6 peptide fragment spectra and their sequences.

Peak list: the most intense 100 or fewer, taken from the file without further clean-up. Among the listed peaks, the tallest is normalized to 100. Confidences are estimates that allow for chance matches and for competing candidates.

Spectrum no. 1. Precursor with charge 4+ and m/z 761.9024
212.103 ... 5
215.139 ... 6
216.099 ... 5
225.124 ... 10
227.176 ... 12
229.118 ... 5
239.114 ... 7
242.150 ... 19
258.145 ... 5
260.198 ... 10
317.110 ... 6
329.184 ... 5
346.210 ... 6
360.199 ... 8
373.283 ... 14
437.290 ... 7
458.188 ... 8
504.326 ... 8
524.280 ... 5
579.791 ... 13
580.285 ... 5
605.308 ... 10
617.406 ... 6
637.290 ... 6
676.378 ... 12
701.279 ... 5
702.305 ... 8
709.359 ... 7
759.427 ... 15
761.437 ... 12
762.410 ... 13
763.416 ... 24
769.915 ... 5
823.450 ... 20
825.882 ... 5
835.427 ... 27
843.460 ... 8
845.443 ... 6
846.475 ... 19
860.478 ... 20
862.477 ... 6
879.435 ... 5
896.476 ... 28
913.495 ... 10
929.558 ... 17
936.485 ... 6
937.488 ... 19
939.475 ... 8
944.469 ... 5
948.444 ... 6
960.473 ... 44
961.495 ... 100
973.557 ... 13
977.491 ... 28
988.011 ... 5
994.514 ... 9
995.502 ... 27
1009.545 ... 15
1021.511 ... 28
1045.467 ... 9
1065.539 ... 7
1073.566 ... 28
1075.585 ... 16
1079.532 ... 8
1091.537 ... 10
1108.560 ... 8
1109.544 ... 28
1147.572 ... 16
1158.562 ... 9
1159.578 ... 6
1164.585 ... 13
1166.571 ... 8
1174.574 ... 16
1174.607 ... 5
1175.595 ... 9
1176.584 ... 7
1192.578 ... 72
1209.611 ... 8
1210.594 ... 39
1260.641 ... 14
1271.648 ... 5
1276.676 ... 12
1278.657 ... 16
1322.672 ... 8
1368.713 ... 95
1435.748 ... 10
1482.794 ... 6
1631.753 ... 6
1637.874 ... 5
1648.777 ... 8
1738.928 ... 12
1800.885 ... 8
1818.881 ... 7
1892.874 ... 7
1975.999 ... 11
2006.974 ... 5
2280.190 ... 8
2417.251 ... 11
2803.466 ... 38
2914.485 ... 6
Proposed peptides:
1) LQSLSVHGQQVETVGIPLHWGFEGVAQK (90%)
Modified residues: none | Elemental formula: C138H214N38O40 | Calculated mass: 3043.5880 Da | Error: -2.4 ppm | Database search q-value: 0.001
Annotation: 346.210 is y3, 835.427 is y8, 1021.511 is y9, 1158.562 is y10, 579.791 is y10(2+), 1271.648 is y11, 1368.713 is y12, 769.915 is y14(2+), 1637.874 is y15, 1738.928 is y16, 2280.190 is y21, 2417.251 is y22, 2803.466 is y26, 242.150 is b2, 329.184 is b3, 258.145 is y2-17, 2914.485 is y27-17, 225.124 is b2-17

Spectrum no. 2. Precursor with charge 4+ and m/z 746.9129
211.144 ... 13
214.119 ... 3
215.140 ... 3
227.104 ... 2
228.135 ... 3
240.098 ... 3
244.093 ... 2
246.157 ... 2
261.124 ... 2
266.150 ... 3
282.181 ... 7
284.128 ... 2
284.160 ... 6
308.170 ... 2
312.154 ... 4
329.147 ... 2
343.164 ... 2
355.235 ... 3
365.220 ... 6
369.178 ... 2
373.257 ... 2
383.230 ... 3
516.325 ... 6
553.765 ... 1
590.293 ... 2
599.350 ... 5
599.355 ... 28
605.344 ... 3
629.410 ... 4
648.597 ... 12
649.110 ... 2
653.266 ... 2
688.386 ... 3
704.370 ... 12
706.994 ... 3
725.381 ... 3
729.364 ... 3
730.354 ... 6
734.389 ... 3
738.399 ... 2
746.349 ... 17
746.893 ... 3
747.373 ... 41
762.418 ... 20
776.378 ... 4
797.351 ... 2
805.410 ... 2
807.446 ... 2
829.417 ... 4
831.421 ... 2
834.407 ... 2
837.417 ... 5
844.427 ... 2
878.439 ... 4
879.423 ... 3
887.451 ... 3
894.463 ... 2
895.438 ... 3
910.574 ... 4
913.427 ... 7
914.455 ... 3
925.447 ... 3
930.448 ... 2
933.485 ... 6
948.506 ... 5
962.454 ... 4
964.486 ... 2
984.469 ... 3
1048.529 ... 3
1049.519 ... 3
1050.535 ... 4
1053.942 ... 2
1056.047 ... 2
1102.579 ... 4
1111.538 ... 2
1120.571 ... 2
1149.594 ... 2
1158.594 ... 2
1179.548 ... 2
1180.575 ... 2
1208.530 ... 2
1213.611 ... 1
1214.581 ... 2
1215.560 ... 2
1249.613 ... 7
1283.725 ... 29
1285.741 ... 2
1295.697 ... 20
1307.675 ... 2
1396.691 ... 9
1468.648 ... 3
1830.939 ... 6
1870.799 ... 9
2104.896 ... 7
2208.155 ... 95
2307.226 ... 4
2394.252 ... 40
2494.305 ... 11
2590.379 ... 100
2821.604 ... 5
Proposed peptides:
1) ALPLPVSVPSHC[Carbamidomethyl]ALMKPAADKLAVELEK (90%)
Modified residues: carbamidomethylation on C12 | Elemental formula: C134H226N34O38S2 | Calculated mass: 2983.6239 Da | Error: -0.5 ppm | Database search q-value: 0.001
Annotation: 688.386 is y6, 1283.725 is y12, 1056.047 is y19(2+), 704.370 is y19(3+), 2208.155 is y20, 2307.226 is y21, 2394.252 is y22, 2590.379 is y24, 1295.697 is y24(2+), 282.181 is b3, 211.144 is int(LP), 266.150 is int(PVS-18), 284.160 is int(PVS), 383.230 is int(PVSV)

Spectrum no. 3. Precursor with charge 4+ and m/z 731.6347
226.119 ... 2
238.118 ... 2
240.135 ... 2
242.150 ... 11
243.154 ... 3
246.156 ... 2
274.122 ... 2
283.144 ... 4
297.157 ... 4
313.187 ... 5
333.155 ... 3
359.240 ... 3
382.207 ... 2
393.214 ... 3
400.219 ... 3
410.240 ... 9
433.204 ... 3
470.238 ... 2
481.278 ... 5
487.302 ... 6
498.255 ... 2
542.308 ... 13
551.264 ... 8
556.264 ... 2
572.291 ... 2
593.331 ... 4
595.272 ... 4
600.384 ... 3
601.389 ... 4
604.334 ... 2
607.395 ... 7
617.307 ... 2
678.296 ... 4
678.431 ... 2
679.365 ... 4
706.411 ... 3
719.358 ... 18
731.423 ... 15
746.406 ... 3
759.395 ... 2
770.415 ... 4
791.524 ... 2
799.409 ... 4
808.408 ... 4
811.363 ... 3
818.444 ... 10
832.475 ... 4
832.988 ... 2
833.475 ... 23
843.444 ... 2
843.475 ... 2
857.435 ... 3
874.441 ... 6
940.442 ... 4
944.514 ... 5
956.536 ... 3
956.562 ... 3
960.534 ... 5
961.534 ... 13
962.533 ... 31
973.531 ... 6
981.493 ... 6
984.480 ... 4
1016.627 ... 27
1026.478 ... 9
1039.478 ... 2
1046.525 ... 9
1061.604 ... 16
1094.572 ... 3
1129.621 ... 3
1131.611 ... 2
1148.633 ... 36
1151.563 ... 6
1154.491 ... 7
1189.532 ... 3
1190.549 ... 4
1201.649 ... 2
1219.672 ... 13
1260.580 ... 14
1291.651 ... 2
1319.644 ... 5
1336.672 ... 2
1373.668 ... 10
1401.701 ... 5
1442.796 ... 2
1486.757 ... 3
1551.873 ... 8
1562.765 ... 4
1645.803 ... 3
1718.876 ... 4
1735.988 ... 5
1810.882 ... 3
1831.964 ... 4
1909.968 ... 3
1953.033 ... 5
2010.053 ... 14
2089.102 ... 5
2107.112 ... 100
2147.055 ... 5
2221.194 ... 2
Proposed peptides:
1) FGQGQVSLPGGC[Carbamidomethyl]AIGARPVDLHIFGLEK (90%)
Modified residues: carbamidomethylation on C12 | Elemental formula: C131H207N37O37S | Calculated mass: 2922.5174 Da | Error: -2.6 ppm | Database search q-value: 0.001
Annotation: 593.331 is y5, 706.411 is y6, 843.475 is y7, 956.562 is y8, 1551.873 is y14, 832.988 is y15(2+), 1735.988 is y16, 1953.033 is y18, 2010.053 is y19, 2107.112 is y20, 333.155 is b3, 617.307 is b6, 984.480 is b20(2+), 2089.102 is y20-18, 799.409 is b8-18, 242.150 is int(AIG), 313.187 is int(AIGA), 243.154 is int(AIG) M+1

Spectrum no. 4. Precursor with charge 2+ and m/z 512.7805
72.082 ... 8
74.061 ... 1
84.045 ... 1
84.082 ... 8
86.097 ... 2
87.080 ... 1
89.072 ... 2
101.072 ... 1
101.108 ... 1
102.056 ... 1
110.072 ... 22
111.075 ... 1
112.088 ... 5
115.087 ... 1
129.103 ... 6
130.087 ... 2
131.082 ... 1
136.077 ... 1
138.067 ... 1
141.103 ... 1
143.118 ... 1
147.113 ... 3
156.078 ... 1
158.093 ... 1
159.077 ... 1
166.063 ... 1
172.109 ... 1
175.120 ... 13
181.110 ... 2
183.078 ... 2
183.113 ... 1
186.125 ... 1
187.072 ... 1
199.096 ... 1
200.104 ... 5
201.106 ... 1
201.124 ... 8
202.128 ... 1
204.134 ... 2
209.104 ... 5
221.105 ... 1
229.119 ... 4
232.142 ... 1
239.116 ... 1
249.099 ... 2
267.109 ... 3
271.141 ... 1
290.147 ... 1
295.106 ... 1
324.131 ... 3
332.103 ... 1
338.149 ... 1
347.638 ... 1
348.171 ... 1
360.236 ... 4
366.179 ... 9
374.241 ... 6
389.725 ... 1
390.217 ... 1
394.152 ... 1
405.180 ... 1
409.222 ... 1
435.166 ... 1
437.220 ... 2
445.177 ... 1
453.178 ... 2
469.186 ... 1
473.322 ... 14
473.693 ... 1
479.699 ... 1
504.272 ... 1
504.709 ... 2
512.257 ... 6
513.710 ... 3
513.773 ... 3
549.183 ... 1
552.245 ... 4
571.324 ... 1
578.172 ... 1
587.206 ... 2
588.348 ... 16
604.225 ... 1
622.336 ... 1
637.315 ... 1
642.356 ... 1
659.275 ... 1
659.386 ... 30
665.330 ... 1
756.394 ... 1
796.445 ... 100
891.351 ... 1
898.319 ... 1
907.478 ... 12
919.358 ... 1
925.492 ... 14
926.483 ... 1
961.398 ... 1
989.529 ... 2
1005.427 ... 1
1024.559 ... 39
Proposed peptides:
1) VEHADIGKR (99%)
Modified residues: none | Elemental formula: C43H73N15O14 | Calculated mass: 1023.5461 Da | Error: +0.3 ppm | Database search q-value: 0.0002
Annotation: 175.120 is y1, 360.236 is y3, 473.322 is y4, 588.348 is y5, 659.386 is y6, 796.445 is y7, 925.492 is y8, 229.119 is b2, 366.179 is b3, 437.220 is b4, 552.245 is b5, 665.330 is b6, 158.093 is y1-17, 571.324 is y5-17, 642.356 is y6-17, 389.725 is y7-18(2+), 390.217 is y7-17(2+), 907.478 is y8-18, 348.171 is b3-18, 201.124 is a2, 409.222 is a4, 504.272 is parent-17(2+), 1024.559 is parent, 159.077 is int(AD-28), 181.110 is int(HA-28), 186.125 is int(GK), 187.072 is int(AD), 209.104 is int(HA), 239.116 is int(EH-28), 249.099 is int(EH-18), 267.109 is int(EH), 324.131 is int(HAD), 338.149 is int(EHA), 72.082 is immonium V, 84.045 is immonium E-18, 84.082 is immonium K-17, 86.097 is immonium L/I, 101.108 is immonium K, 102.056 is immonium E, 110.072 is immonium H, 112.088 is immonium R-17, 111.075 is immonium H M+1, 202.128 is a2 M+1

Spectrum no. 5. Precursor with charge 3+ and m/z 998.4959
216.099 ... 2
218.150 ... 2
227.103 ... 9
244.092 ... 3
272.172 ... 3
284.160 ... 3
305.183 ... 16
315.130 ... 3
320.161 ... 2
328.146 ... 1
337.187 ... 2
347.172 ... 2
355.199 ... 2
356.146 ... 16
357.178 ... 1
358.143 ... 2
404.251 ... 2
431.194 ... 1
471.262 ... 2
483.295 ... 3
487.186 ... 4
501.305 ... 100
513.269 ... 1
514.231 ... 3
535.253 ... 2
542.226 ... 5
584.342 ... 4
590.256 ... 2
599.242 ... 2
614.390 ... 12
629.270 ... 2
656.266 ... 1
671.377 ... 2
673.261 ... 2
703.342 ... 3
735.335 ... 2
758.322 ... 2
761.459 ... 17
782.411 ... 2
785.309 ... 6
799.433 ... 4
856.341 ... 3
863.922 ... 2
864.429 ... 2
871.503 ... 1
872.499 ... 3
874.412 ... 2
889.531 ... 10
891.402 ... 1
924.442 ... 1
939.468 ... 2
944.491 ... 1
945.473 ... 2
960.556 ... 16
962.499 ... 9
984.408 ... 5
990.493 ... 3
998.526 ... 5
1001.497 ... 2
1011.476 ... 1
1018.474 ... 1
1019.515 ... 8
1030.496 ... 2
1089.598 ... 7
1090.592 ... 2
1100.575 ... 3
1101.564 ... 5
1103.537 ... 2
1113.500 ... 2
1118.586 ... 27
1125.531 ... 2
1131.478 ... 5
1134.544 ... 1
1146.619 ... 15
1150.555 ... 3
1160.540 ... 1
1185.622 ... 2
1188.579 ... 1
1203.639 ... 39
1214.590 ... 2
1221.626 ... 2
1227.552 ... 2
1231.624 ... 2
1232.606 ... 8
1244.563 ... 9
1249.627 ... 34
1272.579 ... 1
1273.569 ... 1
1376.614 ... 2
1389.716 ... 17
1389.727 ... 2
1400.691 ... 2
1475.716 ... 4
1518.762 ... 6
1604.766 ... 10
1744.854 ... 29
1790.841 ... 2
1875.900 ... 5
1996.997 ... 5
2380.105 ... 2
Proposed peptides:
1) VKNELSQYGVMPEEWGGEAQFIPVSAK (99%)
Modified residues: none | Elemental formula: C135H205N33O42S | Calculated mass: 2992.4641 Da | Error: +0.6 ppm | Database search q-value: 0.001
Annotation: 218.150 is y2, 305.183 is y3, 404.251 is y4, 501.305 is y5, 614.390 is y6, 761.459 is y7, 960.556 is y9, 1089.598 is y10, 1146.619 is y11, 1203.639 is y12, 1389.716 is y13, 1518.762 is y14, 1744.854 is y16, 1875.900 is y17, 471.262 is b4, 584.342 is b5, 671.377 is b6, 799.433 is b7, 962.499 is b8, 1019.515 is b9, 1118.586 is b10, 1249.627 is b11, 1475.716 is b13, 1604.766 is b14, 1790.841 is b15, 924.442 is b16(2+), 2380.105 is b21, 483.295 is y5-18, 871.503 is y8-18, 1185.622 is y12-18, 863.922 is y16-18(2+), 284.160 is b5-17(2+), 782.411 is b7-17, 944.491 is b8-18, 945.473 is b8-17, 1100.575 is b10-18, 1101.564 is b10-17, 1231.624 is b11-18, 1232.606 is b11-17, 1090.592 is a10, 1221.626 is a11, 216.099 is int(SQ), 227.103 is int(PE), 244.092 is int(NE), 315.130 is int(GGEA), 320.161 is int(YGV), 347.172 is int(AQF), 355.199 is int(PVSA), 356.146 is int(PEE), 357.178 is int(NEL), 358.143 is int(MPE), 487.186 is int(MPEE), 542.226 is int(PEEW), 656.266 is int(PEEWGG), 864.429 is y16-18(2+) M+1

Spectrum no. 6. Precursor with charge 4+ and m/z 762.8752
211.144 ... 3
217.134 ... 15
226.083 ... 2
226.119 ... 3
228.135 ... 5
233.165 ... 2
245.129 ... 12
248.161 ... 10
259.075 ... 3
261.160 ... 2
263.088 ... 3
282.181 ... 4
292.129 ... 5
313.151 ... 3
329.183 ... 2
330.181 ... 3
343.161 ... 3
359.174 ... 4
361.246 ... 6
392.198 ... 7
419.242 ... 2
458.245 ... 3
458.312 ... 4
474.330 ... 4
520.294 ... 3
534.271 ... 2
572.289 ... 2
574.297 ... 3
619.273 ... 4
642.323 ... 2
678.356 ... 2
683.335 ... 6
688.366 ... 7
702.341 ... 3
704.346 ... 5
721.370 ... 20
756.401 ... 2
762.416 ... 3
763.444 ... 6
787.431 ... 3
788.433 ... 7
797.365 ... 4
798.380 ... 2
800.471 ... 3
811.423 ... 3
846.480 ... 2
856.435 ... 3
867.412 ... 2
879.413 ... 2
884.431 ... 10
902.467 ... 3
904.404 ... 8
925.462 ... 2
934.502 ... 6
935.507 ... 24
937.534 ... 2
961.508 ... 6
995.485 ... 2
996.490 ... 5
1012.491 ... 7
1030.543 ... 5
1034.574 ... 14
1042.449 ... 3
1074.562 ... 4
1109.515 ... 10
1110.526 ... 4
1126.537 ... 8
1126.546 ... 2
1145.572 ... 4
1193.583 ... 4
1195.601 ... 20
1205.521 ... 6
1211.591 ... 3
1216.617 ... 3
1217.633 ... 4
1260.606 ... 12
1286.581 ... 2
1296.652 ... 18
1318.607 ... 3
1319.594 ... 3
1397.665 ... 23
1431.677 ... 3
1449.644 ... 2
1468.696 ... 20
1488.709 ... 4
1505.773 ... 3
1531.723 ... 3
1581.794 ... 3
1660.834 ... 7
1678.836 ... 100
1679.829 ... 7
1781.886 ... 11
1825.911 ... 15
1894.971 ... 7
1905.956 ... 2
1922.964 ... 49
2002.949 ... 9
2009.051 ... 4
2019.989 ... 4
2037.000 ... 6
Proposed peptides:
1) SNKPFFYQNPFPLAHDDTEYYLLTK (99%)
Modified residues: none | Elemental formula: C145H202N32O41 | Calculated mass: 3047.4705 Da | Error: +0.4 ppm | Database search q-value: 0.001
Annotation: 248.161 is y2, 361.246 is y3, 474.330 is y4, 1030.543 is y8, 1145.572 is y9, 1260.606 is y10, 1397.665 is y11, 1468.696 is y12, 1581.794 is y13, 1678.836 is y14, 1825.911 is y15, 1922.964 is y16, 2037.000 is y17, 330.181 is b3, 574.297 is b5, 721.370 is b6, 884.431 is b7, 1012.491 is b8, 1126.537 is b9, 1660.834 is y14-18, 2019.989 is y17-17, 313.151 is b3-17, 704.346 is b6-17, 867.412 is b7-17, 1109.515 is b9-17, 856.435 is a7, 211.144 is int(PL), 217.134 is int(PF-28), 245.129 is int(PF), 282.181 is int(PLA), 292.129 is int(YQ), 359.174 is int(NPF), 392.198 is int(PFF), 419.242 is int(PLAH), 520.294 is int(KPFF), 534.271 is int(PLAHD), 797.365 is int(PFFYQN), 1110.526 is b9-17 M+1, 1679.829 is y14 M+1

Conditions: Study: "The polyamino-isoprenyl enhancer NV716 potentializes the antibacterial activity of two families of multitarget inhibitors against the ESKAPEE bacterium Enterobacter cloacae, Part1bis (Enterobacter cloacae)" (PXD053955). Taxon: Enterobacter cloacae. Digest: trypsin. Spectra from Q Exactive Plus. Processing: isotope clusters collapsed and converted to charge 1; other peaks left as measured.